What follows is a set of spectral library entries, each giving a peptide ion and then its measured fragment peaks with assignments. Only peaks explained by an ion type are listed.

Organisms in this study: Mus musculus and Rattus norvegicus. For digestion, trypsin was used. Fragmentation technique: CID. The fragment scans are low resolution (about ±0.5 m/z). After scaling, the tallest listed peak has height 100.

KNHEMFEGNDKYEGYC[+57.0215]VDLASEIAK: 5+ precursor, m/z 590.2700
460.27 3 y4+
547.32 29 y5+
548.32 6 y5+ isotope
615.09 20 b15+++ or y16-H2O+++
618.36 30 y6+
619.40 5 y6+ isotope
659.14 13 y17+++
668.47 65 b16+++
701.33 15 b17+++
731.47 9 y7+
732.42 3 y7+ isotope
739.88 100 b18+++
777.65 16 b19+++
828.43 2 y8-H2O+
846.48 8 y8+
847.44 4 y8+ isotope
How sure: confident

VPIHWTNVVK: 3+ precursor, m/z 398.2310
498.79 15 y8++
538.33 10 y9-H2O++
547.32 100 y9++
560.31 1 y5+
746.36 2 y6+
How sure: confident